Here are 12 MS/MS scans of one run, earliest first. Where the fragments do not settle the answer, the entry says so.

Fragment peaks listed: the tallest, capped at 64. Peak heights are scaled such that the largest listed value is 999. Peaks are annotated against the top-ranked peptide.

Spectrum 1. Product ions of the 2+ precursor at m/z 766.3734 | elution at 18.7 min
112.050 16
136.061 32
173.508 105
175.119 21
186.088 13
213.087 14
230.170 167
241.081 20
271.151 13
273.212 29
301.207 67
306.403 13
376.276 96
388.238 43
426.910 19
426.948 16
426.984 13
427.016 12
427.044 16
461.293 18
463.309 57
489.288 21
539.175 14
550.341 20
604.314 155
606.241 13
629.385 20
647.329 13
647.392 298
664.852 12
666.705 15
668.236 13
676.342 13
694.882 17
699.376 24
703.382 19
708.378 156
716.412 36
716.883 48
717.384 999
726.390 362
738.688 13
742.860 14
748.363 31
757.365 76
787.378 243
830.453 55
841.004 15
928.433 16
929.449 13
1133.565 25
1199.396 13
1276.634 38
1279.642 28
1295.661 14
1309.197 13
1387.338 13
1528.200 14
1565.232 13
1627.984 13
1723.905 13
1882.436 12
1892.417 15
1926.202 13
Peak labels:
m/z 376.276: y1 +K[TMT6plex]
m/z 463.309: y2 +S
m/z 550.341: y3 +S
m/z 647.392: y4 +P
m/z 928.433: y6 +NS[Phospho]
m/z 301.207: b1 +[TMT6plex]-A
m/z 388.238: b2 +S
m/z 489.288: b3 +T
m/z 604.314: b4 +D
m/z 629.385: y4-18
m/z 716.412: y5-98
m/z 830.453: y6-98
m/z 1133.565: y9-98
m/z 787.378: b6-98
m/z 273.212: a1
m/z 461.293: a3
m/z 717.384: precursor-98^2
m/z 757.365: precursor-18^2
m/z 230.170: whole tag
Putative peptide: [TMT6plex]-ASTDNS[Phospho]PSSK[TMT6plex]
Chance of being right: 99%
Also possible: none
PTMs: a TMT 6/10/11-plex tag on the N-terminus, phosphorylation on S6 and a TMT 6/10/11-plex tag on K10
Chemical formula: C54[13C]8H105N14[15N]2O26P
Monoisotopic mass: 1530.7333 Da
Source protein: Neuromodulin (GAP43, P17677)
Residues: 146-155
Protein's organism: Homo sapiens

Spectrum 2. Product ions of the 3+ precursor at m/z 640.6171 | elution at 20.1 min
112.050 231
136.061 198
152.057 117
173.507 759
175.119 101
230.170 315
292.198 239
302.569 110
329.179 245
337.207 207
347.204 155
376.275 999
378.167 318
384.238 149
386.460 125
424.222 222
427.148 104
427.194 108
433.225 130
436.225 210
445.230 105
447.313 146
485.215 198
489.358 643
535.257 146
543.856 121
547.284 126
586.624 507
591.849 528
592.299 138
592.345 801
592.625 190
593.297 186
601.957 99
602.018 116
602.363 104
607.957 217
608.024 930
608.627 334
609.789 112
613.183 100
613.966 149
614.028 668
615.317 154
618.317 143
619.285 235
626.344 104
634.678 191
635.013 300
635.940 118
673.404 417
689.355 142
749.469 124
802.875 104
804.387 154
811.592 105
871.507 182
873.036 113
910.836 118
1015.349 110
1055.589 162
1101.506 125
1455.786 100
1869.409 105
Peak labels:
m/z 175.119: y1 +R
m/z 347.204: y3 +AT
m/z 547.284: y5 +AE
m/z 618.317: y6 +A
m/z 689.355: y7 +A
m/z 804.387: y8 +D
m/z 378.167: b4^2
m/z 485.215: b6^2 +VD
m/z 535.257: b2-18
m/z 329.179: b4-98^2
m/z 436.225: b6-98^2
m/z 607.957: precursor-98^3
m/z 619.285: precursor-64^3
m/z 230.170: whole tag
Putative peptide: [TMT6plex]-S[Phospho]RSDVDM[Oxidation]DAAAEATR
Chance of being right: 50%
Also possible: [TMT6plex]-SRS[Phospho]DVDM[Oxidation]DAAAEATR (40%)
Same sequence; the site is what is uncertain.
Source protein: Rho guanine nucleotide exchange factor 11 (ARHGEF11, O15085)
Residues: 633-647
Protein's organism: Homo sapiens

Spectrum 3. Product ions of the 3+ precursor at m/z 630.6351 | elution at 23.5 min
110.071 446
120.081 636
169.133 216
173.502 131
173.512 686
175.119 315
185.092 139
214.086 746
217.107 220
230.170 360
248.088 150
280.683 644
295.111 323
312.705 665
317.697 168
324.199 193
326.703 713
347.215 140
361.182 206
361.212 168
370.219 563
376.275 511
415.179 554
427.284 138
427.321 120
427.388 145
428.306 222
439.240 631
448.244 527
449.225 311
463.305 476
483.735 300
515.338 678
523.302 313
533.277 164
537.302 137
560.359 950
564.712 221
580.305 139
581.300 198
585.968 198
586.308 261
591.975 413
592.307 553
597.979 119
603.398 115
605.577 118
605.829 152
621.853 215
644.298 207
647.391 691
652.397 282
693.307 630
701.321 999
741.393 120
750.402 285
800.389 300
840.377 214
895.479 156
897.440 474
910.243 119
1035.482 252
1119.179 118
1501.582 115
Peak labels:
m/z 175.119: y1 +R
m/z 361.182: y3 +GE
m/z 644.298: y6 +GPE
m/z 701.321: y7 +G
m/z 800.389: y8 +V
m/z 897.440: y9 +P
m/z 449.225: y9^2
m/z 428.306: b2 +[TMT6plex]-VV
m/z 515.338: b3 +S
m/z 652.397: b4 +H
m/z 326.703: b4^2
m/z 370.219: b5^2 +S
m/z 483.735: y10-98^2
m/z 317.697: b4-18^2
m/z 361.212: b5-18^2
m/z 895.479: b7-98
m/z 448.244: b7-98^2
m/z 597.979: precursor-98^3
m/z 110.071: Imm-H
m/z 230.170: whole tag
Putative peptide: [TMT6plex]-VVSHSSS[Phospho]PVGGPEGER
Chance of being right: 80%
Also possible: [TMT6plex]-VVSHS[Phospho]SSPVGGPEGER (15%); [TMT6plex]-VVSHSS[Phospho]SPVGGPEGER (5%)
Same sequence; the site is what is uncertain.
Source protein: G protein-regulated inducer of neurite outgrowth 3 (GPRIN3, Q6ZVF9)
Residues: 208-223
Protein's organism: Homo sapiens

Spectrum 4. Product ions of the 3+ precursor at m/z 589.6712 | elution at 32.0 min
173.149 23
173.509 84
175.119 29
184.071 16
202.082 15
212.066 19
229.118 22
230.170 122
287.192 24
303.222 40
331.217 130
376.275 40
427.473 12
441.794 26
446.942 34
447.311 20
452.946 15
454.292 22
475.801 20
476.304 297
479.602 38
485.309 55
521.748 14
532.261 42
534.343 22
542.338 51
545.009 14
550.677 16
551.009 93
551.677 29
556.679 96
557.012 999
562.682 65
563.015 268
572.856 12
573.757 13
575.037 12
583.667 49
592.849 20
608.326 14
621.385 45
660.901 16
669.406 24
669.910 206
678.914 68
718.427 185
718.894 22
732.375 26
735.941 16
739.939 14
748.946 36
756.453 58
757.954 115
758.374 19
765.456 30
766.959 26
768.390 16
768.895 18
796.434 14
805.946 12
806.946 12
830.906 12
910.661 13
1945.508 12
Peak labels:
m/z 376.275: y1 +K[TMT6plex]
m/z 447.311: y2 +A
m/z 534.343: y3 +S
m/z 718.427: y5 +PS
m/z 718.894: y9^2
m/z 479.602: y9^3
m/z 331.217: b1 +[TMT6plex]-T
m/z 441.794: b4^2 +PPK[TMT6plex]
m/z 572.856: y7-98^2
m/z 669.910: y9-98^2
m/z 476.304: b5-98^2
m/z 608.326: b7-18^2
m/z 303.222: a1
m/z 557.012: precursor-98^3
m/z 583.667: precursor-18^3
m/z 230.170: whole tag
Putative peptide: [TMT6plex]-TPPK[TMT6plex]S[Phospho]PSSAK[TMT6plex]
Chance of being right: 99%
Also possible: none
PTMs: a TMT 6/10/11-plex tag on the N-terminus, a TMT 6/10/11-plex tag on K4, phosphorylation on S5 and a TMT 6/10/11-plex tag on K10
Chemical formula: C67[13C]12H135N15[15N]3O24P
Monoisotopic mass: 1765.9948 Da
Source protein: Microtubule-associated protein tau (MAPT, P10636)
Residues: 548-557
Protein's organism: Homo sapiens

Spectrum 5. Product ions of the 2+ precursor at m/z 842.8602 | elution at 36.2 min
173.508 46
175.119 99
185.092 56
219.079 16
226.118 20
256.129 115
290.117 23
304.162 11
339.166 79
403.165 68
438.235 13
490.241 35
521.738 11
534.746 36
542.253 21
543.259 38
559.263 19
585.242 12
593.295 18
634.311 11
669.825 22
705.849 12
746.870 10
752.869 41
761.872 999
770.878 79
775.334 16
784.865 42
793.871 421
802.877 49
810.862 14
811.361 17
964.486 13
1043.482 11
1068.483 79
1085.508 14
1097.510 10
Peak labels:
m/z 175.119: y1 +R
m/z 304.162: y2 +E
m/z 490.241: y3 +W
m/z 185.092: b2 +[Acetyl]-AA
m/z 256.129: b3 +A
m/z 403.165: b4 +M[Oxidation]
m/z 559.263: y4-98
m/z 775.334: y6-98
m/z 1085.508: y9-98
m/z 543.259: y9-98^2
m/z 339.166: b4-64
m/z 438.235: b5-64
m/z 964.486: b10-64
m/z 1097.510: b11-98
m/z 793.871: precursor-98^2
m/z 810.862: precursor-64^2
m/z 290.117: int(AAM[Oxidation])
m/z 811.361: precursor-64^2 iso1
Putative peptide: [Acetyl]-AAAM[Oxidation]VPGRSES[Phospho]WER
Chance of being right: 80%
Also possible: [Acetyl]-AAAM[Oxidation]VPGRS[Phospho]ESWER (20%)
Same sequence; the site is what is uncertain.
Source protein: 5-hydroxymethyl-dUMP N-hydrolase (DNPH1, O43598)
Residues: 2-15
Protein's organism: Homo sapiens

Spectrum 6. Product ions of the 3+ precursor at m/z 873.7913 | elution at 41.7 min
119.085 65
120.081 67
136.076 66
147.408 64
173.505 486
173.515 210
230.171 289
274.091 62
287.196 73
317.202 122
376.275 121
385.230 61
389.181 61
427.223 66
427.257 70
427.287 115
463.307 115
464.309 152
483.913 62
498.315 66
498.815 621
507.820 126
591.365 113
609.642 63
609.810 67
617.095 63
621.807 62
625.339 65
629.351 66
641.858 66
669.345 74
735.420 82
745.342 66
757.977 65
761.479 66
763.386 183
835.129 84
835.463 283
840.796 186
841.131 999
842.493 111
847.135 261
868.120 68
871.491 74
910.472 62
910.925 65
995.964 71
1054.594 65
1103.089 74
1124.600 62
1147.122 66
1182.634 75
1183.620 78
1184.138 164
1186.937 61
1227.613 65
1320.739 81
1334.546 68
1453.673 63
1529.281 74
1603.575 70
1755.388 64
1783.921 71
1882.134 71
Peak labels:
m/z 376.275: y1 +K[TMT6plex]
m/z 591.365: y3 +SQ
m/z 735.420: y5 +GS
m/z 763.386: y13^2
m/z 317.202: b1 +[TMT6plex]-S
m/z 464.309: b5^2
m/z 1227.613: y10-17
m/z 1103.089: y18-98^2
m/z 498.815: b6-98^2
m/z 841.131: precursor-98^3
m/z 868.120: precursor-17^3
m/z 136.076: Imm-Y
m/z 230.171: whole tag
Putative peptide: [TMT6plex]-SPVGK[TMT6plex]S[Phospho]PPSTGSTYGSSQK[TMT6plex]
Chance of being right: 85%
Also possible: something else (15%)
PTMs: a TMT 6/10/11-plex tag on the N-terminus, a TMT 6/10/11-plex tag on K5, phosphorylation on S6 and a TMT 6/10/11-plex tag on K19
Chemical formula: C102[13C]12H187N25[15N]3O39P
Monoisotopic mass: 2618.3561 Da
Source protein: Thyroid hormone receptor-associated protein 3 (THRAP3, Q9Y2W1)
Residues: 315-333
Protein's organism: Homo sapiens

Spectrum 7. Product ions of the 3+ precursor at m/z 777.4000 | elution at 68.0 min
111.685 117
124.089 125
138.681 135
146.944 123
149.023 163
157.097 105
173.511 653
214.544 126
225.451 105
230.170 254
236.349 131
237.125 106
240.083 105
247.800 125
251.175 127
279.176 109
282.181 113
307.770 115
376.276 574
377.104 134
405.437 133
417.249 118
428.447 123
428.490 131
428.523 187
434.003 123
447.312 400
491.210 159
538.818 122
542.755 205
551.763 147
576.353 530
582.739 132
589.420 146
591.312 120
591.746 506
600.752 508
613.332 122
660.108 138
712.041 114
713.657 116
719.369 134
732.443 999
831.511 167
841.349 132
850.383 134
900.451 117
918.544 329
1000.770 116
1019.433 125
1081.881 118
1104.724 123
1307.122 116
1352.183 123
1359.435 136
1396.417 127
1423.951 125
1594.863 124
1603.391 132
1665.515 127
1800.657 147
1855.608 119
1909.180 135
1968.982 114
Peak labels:
m/z 376.276: y1 +K[TMT6plex]
m/z 447.312: y2 +A
m/z 576.353: y3 +E
m/z 732.443: y5 +GV
m/z 831.511: y6 +V
m/z 918.544: y7 +S
m/z 841.349: b5
m/z 230.170: whole tag
Putative peptide: [TMT6plex]-SVS[Phospho]EESANSLVSVGVEAK[TMT6plex]
Chance of being right: 70%
Also possible: [TMT6plex]-S[Phospho]VSEESANSLVSVGVEAK[TMT6plex] (15%); something else (15%)
Same sequence; the site is what is uncertain.
Source protein: Histone-lysine N-methyltransferase 2C (KMT2C, Q8NEZ4)
Residues: 111-128
Protein's organism: Homo sapiens

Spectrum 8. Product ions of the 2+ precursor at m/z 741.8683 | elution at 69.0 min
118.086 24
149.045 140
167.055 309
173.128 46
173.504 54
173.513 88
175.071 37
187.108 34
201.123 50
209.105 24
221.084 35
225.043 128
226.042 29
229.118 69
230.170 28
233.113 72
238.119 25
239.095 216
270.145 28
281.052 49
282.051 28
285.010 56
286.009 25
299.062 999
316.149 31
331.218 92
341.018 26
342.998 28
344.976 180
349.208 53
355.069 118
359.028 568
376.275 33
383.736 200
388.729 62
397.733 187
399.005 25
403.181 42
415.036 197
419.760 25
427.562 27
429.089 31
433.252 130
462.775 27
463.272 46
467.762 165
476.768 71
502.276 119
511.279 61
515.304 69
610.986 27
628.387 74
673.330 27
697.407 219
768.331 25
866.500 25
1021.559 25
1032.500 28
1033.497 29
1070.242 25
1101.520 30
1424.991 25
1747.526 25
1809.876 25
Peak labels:
m/z 118.086: y1 +V
m/z 233.113: y2 +D
m/z 331.218: b1 +[TMT6plex]-T
m/z 515.304: b3 +PS
m/z 628.387: b4 +L
m/z 697.407: b5-98
m/z 1032.500: b8-18
m/z 230.170: whole tag
m/z 1033.497: b8-18 iso1
Putative peptide: [TMT6plex]-TPSLS[Phospho]PASSLDV
Chance of being right: 90%
Also possible: none
PTMs: a TMT 6/10/11-plex tag on the N-terminus and phosphorylation on S5
Chemical formula: C58[13C]4H105N13[15N]O25P
Monoisotopic mass: 1481.7217 Da
Source protein: Echinoderm microtubule-associated protein-like 3 (EML3, Q32P44)
Residues: 885-896
Protein's organism: Homo sapiens

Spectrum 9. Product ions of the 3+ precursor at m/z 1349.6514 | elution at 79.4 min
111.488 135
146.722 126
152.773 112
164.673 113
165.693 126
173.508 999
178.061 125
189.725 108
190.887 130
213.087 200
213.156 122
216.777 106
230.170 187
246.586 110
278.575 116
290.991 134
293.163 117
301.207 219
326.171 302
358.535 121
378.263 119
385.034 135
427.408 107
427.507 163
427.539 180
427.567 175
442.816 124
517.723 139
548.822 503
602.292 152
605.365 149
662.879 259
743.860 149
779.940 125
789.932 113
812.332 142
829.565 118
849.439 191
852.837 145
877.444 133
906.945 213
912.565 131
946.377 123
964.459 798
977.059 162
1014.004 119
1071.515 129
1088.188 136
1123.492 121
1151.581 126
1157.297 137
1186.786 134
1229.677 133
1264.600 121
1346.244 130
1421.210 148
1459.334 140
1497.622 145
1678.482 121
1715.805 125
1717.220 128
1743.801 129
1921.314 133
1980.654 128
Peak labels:
m/z 301.207: b1 +[TMT6plex]-A
m/z 378.263: b3^2 +PK[TMT6plex]
m/z 548.822: b6^2 +PED
m/z 605.365: b7^2 +I
m/z 662.879: b8^2 +D
m/z 849.439: b11^2 +EED
m/z 906.945: b12^2 +D
m/z 964.459: b13^2 +D
m/z 1014.004: b14^2 +V
m/z 1421.210: b21^2
m/z 326.171: int(PDL)
m/z 230.170: whole tag
Putative peptide: [TMT6plex]-APK[TMT6plex]PEDIDEEDDDVPDLVENFDEASK[TMT6plex]NEAN
Chance of being right: 90%
Also possible: none
PTMs: a TMT 6/10/11-plex tag on the N-terminus, a TMT 6/10/11-plex tag on K3 and a TMT 6/10/11-plex tag on K26
Chemical formula: C164[13C]12H271N38[15N]3O67
Monoisotopic mass: 4045.9373 Da
Source protein: Transcription factor BTF3 homolog 4 (BTF3L4, Q96K17)
Residues: 129-158
Protein's organism: Homo sapiens

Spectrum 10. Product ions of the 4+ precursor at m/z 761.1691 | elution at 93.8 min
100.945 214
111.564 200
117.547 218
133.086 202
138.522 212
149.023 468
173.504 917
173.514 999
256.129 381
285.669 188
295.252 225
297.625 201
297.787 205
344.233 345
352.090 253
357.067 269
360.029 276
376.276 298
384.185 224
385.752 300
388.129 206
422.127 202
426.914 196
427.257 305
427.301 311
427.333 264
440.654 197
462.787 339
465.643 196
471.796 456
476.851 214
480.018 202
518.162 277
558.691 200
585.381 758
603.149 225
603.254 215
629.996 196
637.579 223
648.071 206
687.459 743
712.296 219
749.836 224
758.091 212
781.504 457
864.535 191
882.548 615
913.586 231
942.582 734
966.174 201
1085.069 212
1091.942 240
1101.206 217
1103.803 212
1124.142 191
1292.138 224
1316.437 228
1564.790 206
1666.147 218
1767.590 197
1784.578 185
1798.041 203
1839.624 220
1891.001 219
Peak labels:
m/z 376.276: y1 +K[TMT6plex]
m/z 687.459: y4 +PTL
m/z 344.233: y4^2
m/z 942.582: y7 +PGT
m/z 471.796: y7^2
m/z 585.381: b3 +[TMT6plex]-IEI
m/z 781.504: b5 +PV
m/z 882.548: b6 +T
m/z 385.752: y5-18^2
m/z 462.787: y7-18^2
m/z 864.535: b6-18
m/z 256.129: int(PTG)
m/z 352.090: int(PSS[Phospho])
m/z 384.185: int(PTGQ)
Putative peptide: [TMT6plex]-IEIPVTPTGQSVPSS[Phospho]PSIPGTPTLK[TMT6plex]
Chance of being right: 40%
Also possible: [TMT6plex]-IEIPVTPTGQS[Phospho]VPSSPSIPGTPTLK[TMT6plex] (15%); [TMT6plex]-IEIPVTPT[Phospho]GQSVPSSPSIPGTPTLK[TMT6plex] (10%); [TMT6plex]-IEIPVTPTGQSVPS[Phospho]SPSIPGTPTLK[TMT6plex] (10%); something else (25%)
Same sequence; the site is what is uncertain.

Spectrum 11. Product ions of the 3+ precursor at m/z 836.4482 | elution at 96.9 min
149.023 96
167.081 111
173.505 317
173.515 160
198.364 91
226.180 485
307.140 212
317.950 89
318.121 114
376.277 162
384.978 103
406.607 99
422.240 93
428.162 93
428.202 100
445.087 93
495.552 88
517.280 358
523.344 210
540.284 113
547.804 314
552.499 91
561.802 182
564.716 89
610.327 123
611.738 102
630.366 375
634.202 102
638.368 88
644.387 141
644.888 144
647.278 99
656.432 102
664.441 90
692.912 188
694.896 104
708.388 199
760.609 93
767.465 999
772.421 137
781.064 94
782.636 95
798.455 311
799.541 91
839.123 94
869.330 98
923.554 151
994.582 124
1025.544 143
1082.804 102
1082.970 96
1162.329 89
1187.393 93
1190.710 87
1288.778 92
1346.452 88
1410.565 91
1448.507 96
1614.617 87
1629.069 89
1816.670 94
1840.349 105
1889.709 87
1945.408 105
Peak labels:
m/z 376.277: y1 +K[TMT6plex]
m/z 523.344: y2 +F
m/z 767.465: y4 +PF
m/z 923.554: y6 +GV
m/z 994.582: y7 +A
m/z 1190.710: y9 +PV
m/z 644.387: y10^2 +P
m/z 692.912: y11^2 +P
m/z 517.280: b3 +[TMT6plex]-ATD
m/z 630.366: b4 +I
m/z 798.455: b6 +PA
m/z 1025.544: b9-98
m/z 422.240: int(PPVAG)
m/z 644.888: y10^2 iso1
Putative peptide: [TMT6plex]-ATDIPASAS[Phospho]PPPVAGVPFFK[TMT6plex]
Chance of being right: 65%
Also possible: [TMT6plex]-ATDIPAS[Phospho]ASPPPVAGVPFFK[TMT6plex] (35%)
Same sequence; the site is what is uncertain.
Source protein: Zinc finger protein 687 (ZNF687, Q8N1G0)
Residues: 245-264
Protein's organism: Homo sapiens

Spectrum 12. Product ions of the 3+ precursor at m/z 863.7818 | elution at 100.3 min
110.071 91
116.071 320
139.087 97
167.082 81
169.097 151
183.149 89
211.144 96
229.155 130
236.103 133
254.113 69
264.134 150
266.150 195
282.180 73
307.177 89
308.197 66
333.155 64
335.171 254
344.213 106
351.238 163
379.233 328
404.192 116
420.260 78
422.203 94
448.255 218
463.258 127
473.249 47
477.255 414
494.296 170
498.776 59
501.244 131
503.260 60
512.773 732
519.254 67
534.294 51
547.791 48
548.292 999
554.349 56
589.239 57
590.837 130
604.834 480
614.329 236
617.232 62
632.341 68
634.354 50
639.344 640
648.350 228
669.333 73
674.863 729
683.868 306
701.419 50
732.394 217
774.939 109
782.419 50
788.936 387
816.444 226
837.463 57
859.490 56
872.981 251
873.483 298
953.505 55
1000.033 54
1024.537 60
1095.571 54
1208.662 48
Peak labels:
m/z 116.071: y1 +P
m/z 229.155: y2 +L
m/z 494.296: y5 +PPA
m/z 344.213: b1 +[TMT6plex]-N
m/z 554.349: b3 +PL
m/z 701.419: b4 +F
m/z 816.444: b5 +D
m/z 953.505: b6 +H
m/z 477.255: b6^2
m/z 1024.537: b7 +A
m/z 512.773: b7^2
m/z 1095.571: b8 +A
m/z 548.292: b8^2
m/z 1208.662: b9 +L
m/z 604.834: b9^2
m/z 648.350: b10^2 +S
m/z 683.868: b11^2 +A
m/z 732.394: b12^2 +P
m/z 788.936: b13^2 +L
m/z 837.463: b14^2 +P
m/z 872.981: b15^2 +A
m/z 211.144: y2-18
m/z 282.180: y3-18
m/z 379.233: y4-18
m/z 639.344: b10-18^2
m/z 674.863: b11-18^2
m/z 169.097: int(AP)
m/z 266.150: int(PAP)
m/z 308.197: int(PLP)
m/z 617.232: int(PAPSS[Phospho]P)
m/z 110.071: Imm-H
m/z 873.483: b15^2 iso1
Putative peptide: [TMT6plex]-NPLFDHAALSAPLPAPSS[Phospho]PPALP
Chance of being right: 75%
Also possible: [TMT6plex]-NPLFDHAALSAPLPAPS[Phospho]SPPALP (20%)
Same sequence; the site is what is uncertain.
Source protein: Neural proliferation differentiation and control protein 1 (NPDC1, Q9NQX5)
Residues: 303-325
Protein's organism: Homo sapiens

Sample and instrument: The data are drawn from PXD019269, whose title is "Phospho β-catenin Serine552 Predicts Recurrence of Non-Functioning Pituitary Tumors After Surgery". Source organism: Homo sapiens. Sample details: material: pituitary tumour tissue; clinical group: non-functioning pituitary tumour; extract: TiO2 phosphopeptide enrichment; tmt channels: non-invasive/non-recurrent (126), invasive (127, 129), recurrent (130); fraction: bRPLC fraction 10. Digestion was done with trypsin. How were the spectra acquired? On LTQ Orbitrap, using HCD.